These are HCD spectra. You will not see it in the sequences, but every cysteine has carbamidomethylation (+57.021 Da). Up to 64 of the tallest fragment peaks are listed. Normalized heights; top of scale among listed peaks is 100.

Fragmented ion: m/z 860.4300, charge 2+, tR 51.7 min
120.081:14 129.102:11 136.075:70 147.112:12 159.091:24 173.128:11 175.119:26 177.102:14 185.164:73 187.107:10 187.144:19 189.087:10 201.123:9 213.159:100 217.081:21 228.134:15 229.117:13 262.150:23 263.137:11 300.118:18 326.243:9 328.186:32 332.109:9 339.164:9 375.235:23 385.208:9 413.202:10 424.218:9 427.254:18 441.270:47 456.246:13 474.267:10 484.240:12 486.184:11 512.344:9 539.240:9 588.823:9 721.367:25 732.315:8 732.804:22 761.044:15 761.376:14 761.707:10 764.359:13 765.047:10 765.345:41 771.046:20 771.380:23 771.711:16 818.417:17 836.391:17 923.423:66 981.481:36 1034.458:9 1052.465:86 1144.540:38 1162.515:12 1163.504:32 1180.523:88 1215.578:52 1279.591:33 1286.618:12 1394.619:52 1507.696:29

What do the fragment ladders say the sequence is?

Precursor neutral mass is 1718.845 Da (m/z 860.4300, charge state 2+).

From the C-terminus, the y series, with water plus one proton (19.018) as its origin:
y1 175.119: +156.101 = R
y2 262.150: +87.031 = S
y3 375.235: +113.085 = L/I
y 721.367: +346.132 = an unresolved gap
y 836.391: +115.024 = D
y 923.423: +87.032 = S
y 1052.465: +129.042 = E
y 1180.523: +128.058 = Q
y 1279.591: +99.068 = V
y 1394.619: +115.028 = D
y 1507.696: +113.077 = L/I
Final y -> MH+: 212.16 = a gap (could be L/I + V, in either order)

Reading the b ions from the N-terminus, with a proton (1.007) as the start:
b2 213.159: +212.152 = a gap (could be L/I + V, in either order)
b3 326.243: +113.084 = L/I
b4 441.270: +115.027 = D

Together the steps give [212.152]LDVQESD[346.132]LSR, with each open stretch written as its mass. Mass does not tell L from I, so L stands for either.

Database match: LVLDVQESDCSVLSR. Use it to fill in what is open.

LV weighs 212.152, for the gap of 212.152.
C(+57.02)SV weighs 346.131, for the gap of 346.132.
Total: 1718.851 Da calculated, 1718.845 Da from the precursor.

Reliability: 0.99
Peak identities:
175.119,y1
262.150,y2
375.235,y3
721.367,y6
836.391,y7
923.423,y8
1052.465,y9
1180.523,y10
1279.591,y11
1394.619,y12
1507.696,y13
213.159,b2
326.243,b3
441.270,b4
1034.458,y9-H2O
1162.515,y10-H2O
1163.504,y10-NH3
981.481,b9-H2O
185.164,a2
173.128,internal-LS-CO
187.107,internal-SV
189.087,internal-ES-CO
201.123,internal-LS
217.081,internal-ES
228.134,internal-VQ
229.117,internal-LD
328.186,internal-VLD
332.109,internal-ESD
427.254,internal-VLDV
456.246,internal-LDVQ